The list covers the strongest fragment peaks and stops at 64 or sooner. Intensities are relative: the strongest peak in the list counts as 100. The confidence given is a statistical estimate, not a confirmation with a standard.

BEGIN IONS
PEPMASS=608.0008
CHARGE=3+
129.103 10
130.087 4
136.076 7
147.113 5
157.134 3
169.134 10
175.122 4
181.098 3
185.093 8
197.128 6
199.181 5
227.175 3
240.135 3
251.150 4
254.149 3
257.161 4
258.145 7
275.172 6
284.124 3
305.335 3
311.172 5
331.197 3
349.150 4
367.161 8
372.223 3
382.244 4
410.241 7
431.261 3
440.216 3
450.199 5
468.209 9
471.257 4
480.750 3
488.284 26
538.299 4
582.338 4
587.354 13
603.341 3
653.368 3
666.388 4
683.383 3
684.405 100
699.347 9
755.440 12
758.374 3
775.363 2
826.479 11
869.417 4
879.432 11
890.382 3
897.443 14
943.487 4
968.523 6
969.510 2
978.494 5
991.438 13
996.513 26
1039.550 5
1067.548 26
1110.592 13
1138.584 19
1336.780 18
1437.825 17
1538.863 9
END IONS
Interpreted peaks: 684.405 (y(7)), 996.513 (b(10)), 1067.548 (b(11)), 488.284 (y(5)), 1138.584 (b(12)), 1336.780 (y(14)), 1437.825 (y(15)), 897.443 (b(9)), 587.354 (y(6)), 1110.592 (a(12)), 755.440 (y(8)), 826.479 (y(9)), 879.432 (b(9)-18), 169.134 (internal-PV-28), 129.103 (y(1)-18), 1538.863 (y(16)), 699.347 (b(7)), 468.209 (b(5)-18), 367.161 (b(4)-18), 410.241 (internal-PVGGV), 258.145 (y(2)-17), 968.523 (a(10)), 275.172 (y(2)), 197.128 (internal-PV), 1039.550 (a(11)), 311.172 (internal-PVGG), 978.494 (b(10)-18), 147.113 (y(1)), 538.299 (internal-PVGGVQ), 130.087 (y(1)-17), 257.161 (y(2)-18), 471.257 (y(5)-17), 240.135 (internal-AAP), 284.124 (b(3)), 431.261 (y(4)), 440.216 (b(9)-18^2+), 254.149 (internal-PVG)
Rank 1: (pyro)-QATTTGRPTVAAPVGGVQK, 0.99
PTMs: cyclisation to pyroglutamate on the N-terminus
Calculated monoisotopic mass: 1820.9745 Da
Error: +3.3 ppm
Intensity explained: 80%
Cleavages seen: 13 of 18
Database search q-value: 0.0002
Precursor neutral mass: 1820.981 Da
Order not fixed by the main ion series: Q1-T3, G6-R7, P8-T9, G16-V17

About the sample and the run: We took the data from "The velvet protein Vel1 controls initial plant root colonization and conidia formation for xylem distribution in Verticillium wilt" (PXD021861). The material is from Verticillium dahliae JR2. Conditions of this sample: strain: JR2; material: mycelium; medium: potato dextrose medium; time: 72 h growth; extract: GFP-Trap affinity pull-down. For digestion, trypsin was used. Acquisition was done on Q Exactive HF. Charge deconvolution was applied to those fragments whose charge was readable.